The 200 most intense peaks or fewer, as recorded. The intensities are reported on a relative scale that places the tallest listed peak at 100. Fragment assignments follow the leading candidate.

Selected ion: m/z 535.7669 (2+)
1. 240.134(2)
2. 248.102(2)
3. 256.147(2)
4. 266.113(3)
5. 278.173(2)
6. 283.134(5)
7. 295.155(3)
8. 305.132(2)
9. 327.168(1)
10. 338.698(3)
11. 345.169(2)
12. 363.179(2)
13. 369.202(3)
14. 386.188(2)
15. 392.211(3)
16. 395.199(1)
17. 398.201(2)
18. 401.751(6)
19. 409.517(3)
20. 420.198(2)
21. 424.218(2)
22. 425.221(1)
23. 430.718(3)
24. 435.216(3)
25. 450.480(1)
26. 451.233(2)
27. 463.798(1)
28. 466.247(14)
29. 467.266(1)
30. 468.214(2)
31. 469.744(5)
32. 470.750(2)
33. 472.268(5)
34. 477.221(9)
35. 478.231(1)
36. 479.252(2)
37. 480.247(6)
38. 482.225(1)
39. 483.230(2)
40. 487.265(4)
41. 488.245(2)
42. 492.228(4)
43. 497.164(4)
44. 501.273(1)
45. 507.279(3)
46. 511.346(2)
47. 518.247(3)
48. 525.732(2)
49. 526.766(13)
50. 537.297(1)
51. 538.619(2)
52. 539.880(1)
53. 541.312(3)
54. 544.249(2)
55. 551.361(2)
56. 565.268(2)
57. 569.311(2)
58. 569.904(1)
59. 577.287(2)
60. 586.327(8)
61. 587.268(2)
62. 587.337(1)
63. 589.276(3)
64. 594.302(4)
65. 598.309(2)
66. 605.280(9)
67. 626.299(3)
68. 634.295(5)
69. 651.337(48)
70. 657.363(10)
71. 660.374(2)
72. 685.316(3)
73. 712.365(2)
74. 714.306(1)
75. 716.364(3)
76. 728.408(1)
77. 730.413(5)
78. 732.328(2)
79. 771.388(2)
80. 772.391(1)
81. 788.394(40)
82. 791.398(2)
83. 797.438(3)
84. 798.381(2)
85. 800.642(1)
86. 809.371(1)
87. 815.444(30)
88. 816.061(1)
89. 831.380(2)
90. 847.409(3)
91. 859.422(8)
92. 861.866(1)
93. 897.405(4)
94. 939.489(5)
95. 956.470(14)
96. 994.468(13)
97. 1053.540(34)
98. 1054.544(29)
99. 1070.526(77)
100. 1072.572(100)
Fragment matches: 266.113 -> b(3)-NH3, 295.155 -> y(2)-NH3, 363.179 -> int PAHG, 369.202 -> y(3), 386.188 -> y(7)-NH3 2+, 420.198 -> b(4), 466.247 -> y(4), 477.221 -> b(5), 526.766 -> p-H2O 2+, 577.287 -> y(5)-NH3, 587.268 -> b(6)-H2O, 594.302 -> y(5), 605.280 -> b(6), 634.295 -> y(6)-NH3, 651.337 -> y(6), 685.316 -> b(7)-NH3, 788.394 -> y(7), 859.422 -> y(8), 956.470 -> y(9), 1070.526 -> p
Plausible peptides:
#1 NPAHGQPGHR - firm, 99%
Formula: C44H67N19O13; Monoisotopic mass: 1069.5166 Da; Matched intensity: 40%; Cleavages seen: 7 of 9; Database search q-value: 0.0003; Observed mass: 1069.519 Da; Termini: one end was not made by the enzyme; Order not shown by the fragments: G8-R10

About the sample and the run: The sample originates from Flavobacterium johnsoniae. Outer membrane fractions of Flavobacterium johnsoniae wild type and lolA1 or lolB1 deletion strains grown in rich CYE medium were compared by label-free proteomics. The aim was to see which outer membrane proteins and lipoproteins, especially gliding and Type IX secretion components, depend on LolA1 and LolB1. Proteins were subjected to digestion with trypsin. Acquisition was done on timsTOF Pro.